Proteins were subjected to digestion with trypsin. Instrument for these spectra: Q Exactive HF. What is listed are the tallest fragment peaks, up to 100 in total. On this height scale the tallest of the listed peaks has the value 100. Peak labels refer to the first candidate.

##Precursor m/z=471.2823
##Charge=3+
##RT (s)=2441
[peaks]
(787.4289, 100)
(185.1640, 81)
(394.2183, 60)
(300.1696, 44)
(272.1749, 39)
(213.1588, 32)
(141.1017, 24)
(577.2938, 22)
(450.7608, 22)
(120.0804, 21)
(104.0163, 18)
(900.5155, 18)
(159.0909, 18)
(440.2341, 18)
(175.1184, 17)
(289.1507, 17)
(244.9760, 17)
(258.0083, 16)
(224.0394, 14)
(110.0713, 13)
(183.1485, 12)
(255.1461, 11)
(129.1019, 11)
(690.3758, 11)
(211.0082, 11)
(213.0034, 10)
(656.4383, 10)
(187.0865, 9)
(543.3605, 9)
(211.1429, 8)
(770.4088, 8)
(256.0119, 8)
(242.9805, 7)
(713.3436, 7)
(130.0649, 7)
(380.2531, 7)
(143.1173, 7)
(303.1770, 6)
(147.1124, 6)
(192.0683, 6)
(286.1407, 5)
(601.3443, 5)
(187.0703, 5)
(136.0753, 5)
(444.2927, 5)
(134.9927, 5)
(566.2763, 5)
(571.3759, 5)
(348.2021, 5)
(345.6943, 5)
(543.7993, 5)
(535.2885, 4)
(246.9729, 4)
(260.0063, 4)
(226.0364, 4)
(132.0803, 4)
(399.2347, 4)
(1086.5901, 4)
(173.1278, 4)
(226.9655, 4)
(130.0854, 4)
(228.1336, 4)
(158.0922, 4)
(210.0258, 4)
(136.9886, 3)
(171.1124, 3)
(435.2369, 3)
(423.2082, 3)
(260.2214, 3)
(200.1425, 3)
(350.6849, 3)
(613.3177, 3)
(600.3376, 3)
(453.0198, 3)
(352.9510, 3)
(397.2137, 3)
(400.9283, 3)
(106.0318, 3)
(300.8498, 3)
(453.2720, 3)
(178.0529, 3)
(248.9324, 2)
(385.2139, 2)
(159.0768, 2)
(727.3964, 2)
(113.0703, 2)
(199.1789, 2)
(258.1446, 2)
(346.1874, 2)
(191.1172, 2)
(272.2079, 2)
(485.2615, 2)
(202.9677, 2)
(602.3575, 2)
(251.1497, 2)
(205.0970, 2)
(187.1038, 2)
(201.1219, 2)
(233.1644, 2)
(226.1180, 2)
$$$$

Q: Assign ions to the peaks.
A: 110.0713: imm(H), 158.0922: y1-NH3, 159.0909: imm(W), 175.1184: y1, 183.1485: internal LP-CO, 185.1640: a2, 211.1429: internal LP, 213.1588: b2, 251.1497: internal LH, 272.1749: internal LW-CO, 289.1507: y4^2+, 300.1696: internal LW, 303.1770: y2, 345.6943: y5^2+, 348.2021: internal PLH, 394.2183: y6^2+, 399.2347: internal VLW, 423.2082: y3-NH3, 440.2341: y3, 450.7608: y7^2+, 485.2615: internal PLHH, 535.2885: y8-NH3^2+, 543.7993: y8^2+, 577.2938: y4, 600.3376: y9^2+, 613.3177: internal PLHHQ, 690.3758: y5, 770.4088: y6-NH3, 787.4289: y6, 900.5155: y7, 1086.5901: y8

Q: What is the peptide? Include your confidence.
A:
- LVLWLPLHHQR (confidence 99%)